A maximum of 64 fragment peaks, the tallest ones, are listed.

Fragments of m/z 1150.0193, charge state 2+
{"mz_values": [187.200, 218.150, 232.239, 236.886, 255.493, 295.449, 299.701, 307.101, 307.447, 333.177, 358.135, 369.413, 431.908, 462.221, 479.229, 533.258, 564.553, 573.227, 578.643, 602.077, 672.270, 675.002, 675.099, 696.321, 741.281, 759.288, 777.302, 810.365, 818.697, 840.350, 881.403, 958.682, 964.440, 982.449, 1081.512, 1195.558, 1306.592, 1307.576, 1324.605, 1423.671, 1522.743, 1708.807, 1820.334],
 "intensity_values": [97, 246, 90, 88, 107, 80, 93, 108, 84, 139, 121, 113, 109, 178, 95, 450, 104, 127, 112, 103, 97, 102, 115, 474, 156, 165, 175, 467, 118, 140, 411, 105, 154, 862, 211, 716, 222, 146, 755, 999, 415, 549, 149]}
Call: SSGGSSQGEVVENVTANYAEDAK
Posterior probability: 0.99
Molecular formula: C93H147N27O41 | Calculated monoisotopic mass: 2298.0248 Da | Error: -0.3 ppm | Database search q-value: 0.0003 | From protein: L-2-aminoadipate reductase (LYS2, P07702) | Residues: 921-943 | Neutral mass: 2298.024 Da
Ions assigned: {"218.150": "y2", "333.177": "y3", "358.135": "b5-H2O", "462.221": "y4", "533.258": "y5", "573.227": "b7-H2O", "696.321": "y6", "759.288": "b9-H2O", "777.302": "b9", "810.365": "y7", "881.403": "y8", "964.440": "y9-H2O", "982.449": "y9", "1081.512": "y10", "1195.558": "y11", "1306.592": "y12-H2O", "1307.576": "y12-NH3", "1324.605": "y12", "1423.671": "y13", "1522.743": "y14", "1708.807": "y16"}

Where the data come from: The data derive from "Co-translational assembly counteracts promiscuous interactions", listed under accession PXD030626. Taxonomy: Saccharomyces cerevisiae. Sample conditions: material: affinity pull-down eluate. Protease used: trypsin. Mass spectrometer used: Orbitrap Fusion Lumos. Charge deconvolution was applied to those fragments whose charge was readable.